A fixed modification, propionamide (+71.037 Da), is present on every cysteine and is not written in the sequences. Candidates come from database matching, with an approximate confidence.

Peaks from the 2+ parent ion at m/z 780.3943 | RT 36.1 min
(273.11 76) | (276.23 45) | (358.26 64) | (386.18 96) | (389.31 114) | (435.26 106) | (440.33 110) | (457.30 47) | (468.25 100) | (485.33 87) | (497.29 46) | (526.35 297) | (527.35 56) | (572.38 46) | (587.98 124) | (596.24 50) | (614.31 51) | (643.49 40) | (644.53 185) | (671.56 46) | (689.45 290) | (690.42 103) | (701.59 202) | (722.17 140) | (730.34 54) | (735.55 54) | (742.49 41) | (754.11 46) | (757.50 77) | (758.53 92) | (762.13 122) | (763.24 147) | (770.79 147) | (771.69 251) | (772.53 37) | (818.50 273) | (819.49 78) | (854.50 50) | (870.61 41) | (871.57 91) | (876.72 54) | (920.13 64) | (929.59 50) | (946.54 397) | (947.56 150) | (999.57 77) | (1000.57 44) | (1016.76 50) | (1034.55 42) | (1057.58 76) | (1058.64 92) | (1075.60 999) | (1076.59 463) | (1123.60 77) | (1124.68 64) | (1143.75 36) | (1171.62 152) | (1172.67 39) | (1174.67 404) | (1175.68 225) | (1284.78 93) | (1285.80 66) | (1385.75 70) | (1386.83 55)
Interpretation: TGNLVEQEYHLTR 99%
Modified residues: none; Molecular formula: C67H106N20O23; Theoretical neutral mass: 1558.7740 Da; Error: +0.0 ppm; Explained intensity: 77%; Cleavages seen: 11 of 12
Fragment annotation:
- 276.23: y2
- 389.31: y3
- 526.35: y4
- 689.45: y5
- 818.50: y6
- 946.54: y7
- 1075.60: y8
- 1174.67: y9
- 587.98: y9^2
- 644.53: y10^2
- 701.59: y11^2
- 273.11: b3
- 386.18: b4
- 485.33: b5
- 614.31: b6
- 742.49: b7
- 871.57: b8
- 1034.55: b9
- 1171.62: b10
- 1284.78: b11
- 1385.75: b12
- 929.59: y7-NH3
- 1057.58: y8-H2O
- 1058.64: y8-NH3
- 468.25: b5-NH3
- 854.50: b8-NH3
- 358.26: a4
- 457.30: a5
- 771.69: precursor-H2O^2
- 527.35: y4 isotope
- 690.42: y5 isotope
- 819.49: y6 isotope
- 947.56: y7 isotope
- 1076.59: y8 isotope
- 1172.67: b10 isotope
- 1175.68: y9 isotope
- 1285.80: b11 isotope
- 1386.83: b12 isotope

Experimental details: Sample conditions: run type: fraction series; organism: Methanosaeta and Candidatus Velamenicoccus archaeovorus (enrichment culture); material: cells; medium: methanogenic medium with limonene as carbon source; extract: 10 000 S pellet (10kS cells); fraction: gel slice 04. Protease for the digest: trypsin. Mass spectrometer: LTQ Orbitrap Velos. Fragmentation method: CID. Fragment tolerance: 0.5 m/z.